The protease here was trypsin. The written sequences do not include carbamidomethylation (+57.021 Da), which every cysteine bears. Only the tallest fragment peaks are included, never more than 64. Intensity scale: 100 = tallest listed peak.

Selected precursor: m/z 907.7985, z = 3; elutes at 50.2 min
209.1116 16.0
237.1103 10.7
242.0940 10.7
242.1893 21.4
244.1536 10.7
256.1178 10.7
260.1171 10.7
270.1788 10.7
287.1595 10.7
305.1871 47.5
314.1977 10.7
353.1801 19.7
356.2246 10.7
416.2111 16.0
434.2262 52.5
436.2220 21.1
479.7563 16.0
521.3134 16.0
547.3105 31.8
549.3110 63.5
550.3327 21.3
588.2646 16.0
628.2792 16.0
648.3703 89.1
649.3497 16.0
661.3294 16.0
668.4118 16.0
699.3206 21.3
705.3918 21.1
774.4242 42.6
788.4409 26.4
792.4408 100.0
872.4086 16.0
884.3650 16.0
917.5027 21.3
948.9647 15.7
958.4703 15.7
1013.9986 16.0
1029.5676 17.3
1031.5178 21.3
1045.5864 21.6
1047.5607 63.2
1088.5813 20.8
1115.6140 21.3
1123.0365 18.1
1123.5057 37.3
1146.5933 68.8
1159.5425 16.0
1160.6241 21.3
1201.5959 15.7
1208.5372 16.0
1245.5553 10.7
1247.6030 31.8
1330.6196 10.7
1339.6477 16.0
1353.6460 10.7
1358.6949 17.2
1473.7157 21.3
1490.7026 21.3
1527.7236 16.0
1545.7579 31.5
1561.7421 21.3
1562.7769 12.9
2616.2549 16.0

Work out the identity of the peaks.
| m/z | ion |
|---|---|
| 305.1871 | y3 |
| 434.2262 | y4 |
| 547.3105 | y5 |
| 788.4409 | y7 |
| 1045.5864 | y9 |
| 1146.5933 | y10 |
| 1247.6030 | y11 |
| 1490.7026 | y13 |
| 1561.7421 | y14 |
| 209.1116 | b2 |
| 436.2220 | b4 |
| 549.3110 | b5 |
| 648.3703 | b6 |
| 705.3918 | b7 |
| 792.4408 | b8 |
| 1047.5607 | b11 |
| 1160.6241 | b12 |
| 1031.5178 | b20 2+ |
| 287.1595 | y3-H2O |
| 416.2111 | y4-H2O |
| 1358.6949 | y12-NH3 |
| 1473.7157 | y13-NH3 |
| 774.4242 | b8-H2O |
| 479.7563 | b10-H2O 2+ |
| 1029.5676 | b11-H2O |
| 958.4703 | b19-H2O 2+ |
| 521.3134 | a5 |
| 270.1788 | int. LVG |

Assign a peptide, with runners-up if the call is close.
HANLLVGSPSALADQTTEQQLLEASK
Conf.: 0.99
Alternatives: nothing close

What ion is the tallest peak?
m/z 792.4408, ion b8, the first 8 residues (HANLLVGS), charge 1+.

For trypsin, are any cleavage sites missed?
No.

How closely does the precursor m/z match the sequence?
The calculated m/z comes out at 907.8066, for an error of -9.0 ppm.

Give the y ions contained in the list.
y3, y4, y5, y7, y9, y10, y11, y13 and y14.